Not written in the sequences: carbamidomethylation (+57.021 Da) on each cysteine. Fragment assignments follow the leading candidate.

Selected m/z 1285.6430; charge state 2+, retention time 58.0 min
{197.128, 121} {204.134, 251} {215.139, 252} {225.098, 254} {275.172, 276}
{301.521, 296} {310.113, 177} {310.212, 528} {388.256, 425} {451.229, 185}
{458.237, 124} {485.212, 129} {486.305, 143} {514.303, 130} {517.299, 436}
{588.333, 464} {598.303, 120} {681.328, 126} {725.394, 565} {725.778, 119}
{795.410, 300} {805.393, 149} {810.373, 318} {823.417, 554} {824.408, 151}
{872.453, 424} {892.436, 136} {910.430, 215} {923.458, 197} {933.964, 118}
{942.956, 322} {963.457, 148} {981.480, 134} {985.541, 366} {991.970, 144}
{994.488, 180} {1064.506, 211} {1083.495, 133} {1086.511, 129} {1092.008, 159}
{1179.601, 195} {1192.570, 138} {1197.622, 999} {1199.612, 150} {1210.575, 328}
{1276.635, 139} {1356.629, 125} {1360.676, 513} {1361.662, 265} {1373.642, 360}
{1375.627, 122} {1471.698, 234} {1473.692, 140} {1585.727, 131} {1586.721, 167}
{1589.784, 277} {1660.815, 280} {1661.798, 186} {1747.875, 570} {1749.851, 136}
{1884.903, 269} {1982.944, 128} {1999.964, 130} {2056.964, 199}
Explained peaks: 204.134 -> y2 +GK; 275.172 -> y3 +A; 388.256 -> y4 +I; 517.299 -> y5 +E; 588.333 -> y6 +A; 725.394 -> y7 +H; 872.453 -> y8 +F; 985.541 -> y9 +I; 1197.622 -> y11 +PD; 1360.676 -> y12 +Y; 1589.784 -> y14 +TQ; 795.410 -> y14^2; 1660.815 -> y15 +A; 1747.875 -> y16 +S; 1884.903 -> y17 +H; 942.956 -> y17^2; 1999.964 -> y18 +N(deam); 2056.964 -> y19 +G; 215.139 -> b2 +LT; 514.303 -> b4 +IW; 823.417 -> b7 +GN(deam)H; 910.430 -> b8 +S; 981.480 -> b9 +A; 1210.575 -> b11 +TQ; 1373.642 -> b12 +Y; 1585.727 -> b14 +PD; 923.458 -> b16^2 +IF; 1982.944 -> b17 +H; 991.970 -> b17^2; 1092.008 -> b19^2 +AE; 1179.601 -> y11-H2O; 1471.698 -> y13-NH3; 933.964 -> y17-H2O^2; 197.128 -> b2-H2O; 310.212 -> b3-H2O; 805.393 -> b7-H2O; 892.436 -> b8-H2O; 963.457 -> b9-H2O; 1064.506 -> b10-H2O; 1192.570 -> b11-H2O; 1356.629 -> b12-NH3; 1083.495 -> b19-NH3^2; 486.305 -> a4; 1276.635 -> precursor-H2O^2; 225.098 -> int HS; 310.113 -> int GN(deam)H; 451.229 -> int HAEI; 458.237 -> int TIWG; 485.212 -> int FHAE; 1586.721 -> b14 iso1
Best match: LTIWGN(deam)HSATQYPDIFHAEIAGK [high]
Backbone bonds with an ion: 17 of 22; Organism: Streptomyces peucetius; Precursor neutral mass: 2569.271 Da; Residues whose order the peaks leave open: L1-T2, I3-W4, T10-Q11, P13-D14, G22-K23

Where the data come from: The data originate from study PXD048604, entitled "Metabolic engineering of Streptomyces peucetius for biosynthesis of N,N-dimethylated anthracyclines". This one is from Streptomyces peucetius subsp. caesius. The proteins underwent trypsin digestion. Recorded with HCD fragmentation (instrument: Q Exactive HF).